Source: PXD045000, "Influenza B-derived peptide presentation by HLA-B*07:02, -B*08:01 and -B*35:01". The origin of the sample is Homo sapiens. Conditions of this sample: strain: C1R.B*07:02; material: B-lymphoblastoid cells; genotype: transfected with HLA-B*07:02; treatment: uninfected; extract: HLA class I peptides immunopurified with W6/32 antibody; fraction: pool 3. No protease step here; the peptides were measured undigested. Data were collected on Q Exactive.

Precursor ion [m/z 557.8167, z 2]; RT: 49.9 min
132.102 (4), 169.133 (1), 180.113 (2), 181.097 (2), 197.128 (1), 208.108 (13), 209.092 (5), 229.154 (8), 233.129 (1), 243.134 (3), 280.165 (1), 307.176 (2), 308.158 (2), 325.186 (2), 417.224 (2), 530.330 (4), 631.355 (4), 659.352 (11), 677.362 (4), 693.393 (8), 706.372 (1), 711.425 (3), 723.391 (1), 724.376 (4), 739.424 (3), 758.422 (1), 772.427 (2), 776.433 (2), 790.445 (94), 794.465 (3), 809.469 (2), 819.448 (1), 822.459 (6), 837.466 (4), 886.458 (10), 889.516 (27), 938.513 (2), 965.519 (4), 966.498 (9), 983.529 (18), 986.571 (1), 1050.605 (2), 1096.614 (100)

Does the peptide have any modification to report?
No.

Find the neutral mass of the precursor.
1113.619 Da, the result of (m/z minus 1.00728) times 2.

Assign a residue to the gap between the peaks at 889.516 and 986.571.
The distance between the peaks is 97.055, which fits the residue mass of proline (P), 97.053.

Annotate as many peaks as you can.
132.102	y_1+
169.133	internal PV-CO
197.128	internal PV
208.108	b_2-H2O+
209.092	b_2-NH3+
243.134	y_2-H2O+
307.176	b_3-H2O+
308.158	b_3-NH3+
325.186	b_3+
417.224	internal PYR
530.330	y_4+
659.352	internal PYRLE
693.393	y_5+
723.391	b_6-H2O+
724.376	b_6-NH3+
790.445	y_6+
837.466	b_7-NH3+
889.516	y_7+
965.519	b_8-H2O+
966.498	b_8-NH3+
983.529	b_8+
986.571	y_8+

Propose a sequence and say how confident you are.
QPVPYRLEL
Posterior probability: 0.99
Alternative assignments: none